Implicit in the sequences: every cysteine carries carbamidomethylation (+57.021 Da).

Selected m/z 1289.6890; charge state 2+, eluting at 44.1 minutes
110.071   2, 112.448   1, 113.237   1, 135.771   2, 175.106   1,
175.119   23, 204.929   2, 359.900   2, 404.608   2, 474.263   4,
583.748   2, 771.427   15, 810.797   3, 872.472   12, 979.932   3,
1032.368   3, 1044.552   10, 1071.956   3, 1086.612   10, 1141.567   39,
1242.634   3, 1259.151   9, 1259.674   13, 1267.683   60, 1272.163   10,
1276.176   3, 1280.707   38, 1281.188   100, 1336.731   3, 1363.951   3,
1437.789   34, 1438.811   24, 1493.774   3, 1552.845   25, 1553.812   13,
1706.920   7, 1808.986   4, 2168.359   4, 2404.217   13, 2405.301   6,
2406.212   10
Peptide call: MIQAAVQQRDTHLTITPTVLGER [probable]
Modified residues: none
Explained intensity: 64%
Cleavages seen: 8 of 22
Fragment annotation: 175.12 [y1] | 474.26 [y4] | 771.43 [y7] | 872.47 [y8] | 1086.61 [y10] | 1336.73 [y12] | 1437.79 [y13] | 1552.85 [y14] | 1141.57 [b10] | 1242.63 [b11] | 1706.92 [b15] | 2404.22 [b22] | 1044.55 [b19-NH3 2+] | 1280.71 [parent-H2O 2+] | 1281.19 [parent-NH3 2+] | 110.07 [immonium H]

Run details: The material is from Homo sapiens. Enzyme: trypsin. Note that fragmentation was by HCD.